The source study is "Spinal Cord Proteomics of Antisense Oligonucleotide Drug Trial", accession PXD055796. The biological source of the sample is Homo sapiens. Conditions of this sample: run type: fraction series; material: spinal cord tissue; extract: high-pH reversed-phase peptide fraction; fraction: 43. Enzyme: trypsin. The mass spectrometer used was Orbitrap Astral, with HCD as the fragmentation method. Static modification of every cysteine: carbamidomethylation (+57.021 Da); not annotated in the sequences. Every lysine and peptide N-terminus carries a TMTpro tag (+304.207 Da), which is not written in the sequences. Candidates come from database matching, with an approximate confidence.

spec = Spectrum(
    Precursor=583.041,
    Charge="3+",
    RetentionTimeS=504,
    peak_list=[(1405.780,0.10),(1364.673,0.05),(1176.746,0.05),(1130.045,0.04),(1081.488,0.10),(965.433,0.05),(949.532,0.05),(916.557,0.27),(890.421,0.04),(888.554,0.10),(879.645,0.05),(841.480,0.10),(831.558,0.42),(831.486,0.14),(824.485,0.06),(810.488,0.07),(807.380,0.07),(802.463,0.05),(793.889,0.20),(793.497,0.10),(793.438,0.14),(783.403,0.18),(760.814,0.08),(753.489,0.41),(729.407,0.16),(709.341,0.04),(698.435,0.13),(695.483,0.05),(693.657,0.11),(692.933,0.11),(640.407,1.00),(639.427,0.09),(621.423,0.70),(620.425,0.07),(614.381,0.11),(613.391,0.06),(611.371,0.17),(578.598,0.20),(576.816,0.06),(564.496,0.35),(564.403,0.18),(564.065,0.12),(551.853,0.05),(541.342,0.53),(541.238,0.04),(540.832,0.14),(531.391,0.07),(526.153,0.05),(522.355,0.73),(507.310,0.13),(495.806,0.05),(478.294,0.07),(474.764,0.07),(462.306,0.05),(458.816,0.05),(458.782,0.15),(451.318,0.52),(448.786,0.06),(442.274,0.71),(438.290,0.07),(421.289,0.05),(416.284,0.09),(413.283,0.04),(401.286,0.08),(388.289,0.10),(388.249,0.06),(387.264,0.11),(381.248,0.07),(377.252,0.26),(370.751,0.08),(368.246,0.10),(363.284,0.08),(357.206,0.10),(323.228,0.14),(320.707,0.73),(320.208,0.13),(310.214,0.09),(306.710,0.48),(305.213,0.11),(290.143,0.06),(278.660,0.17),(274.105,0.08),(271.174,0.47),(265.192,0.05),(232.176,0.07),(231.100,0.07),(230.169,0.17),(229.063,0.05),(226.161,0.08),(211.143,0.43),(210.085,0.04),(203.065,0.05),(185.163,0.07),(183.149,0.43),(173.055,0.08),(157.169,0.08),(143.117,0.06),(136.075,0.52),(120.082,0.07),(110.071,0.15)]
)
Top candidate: HVVLYPLVAK, probability 0.99
Mods: only the fixed ones | Elemental formula: C72[13C]14H141N15[15N]4O18 | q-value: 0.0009
Fragment annotation: 451.318 [y1 +K], 226.161 [y1^2], 522.355 [y2 +A], 621.423 [y3 +V], 831.558 [y5 +PL], 416.284 [y5^2], 442.274 [b1 +H], 541.342 [b2 +V], 271.174 [b2^2], 640.407 [b3 +V], 320.707 [b3^2], 753.489 [b4 +L], 377.252 [b4^2], 916.557 [b5 +Y], 458.782 [b5^2], 507.310 [b6^2 +P], 613.391 [b8^2 +LV], 368.246 [b4-18^2], 183.149 [internal PL-28], 211.143 [internal PL], 310.214 [internal PLV], 381.248 [internal PLVA], 110.071 [H immonium], 136.075 [Y immonium], 305.213 [cleaved tag]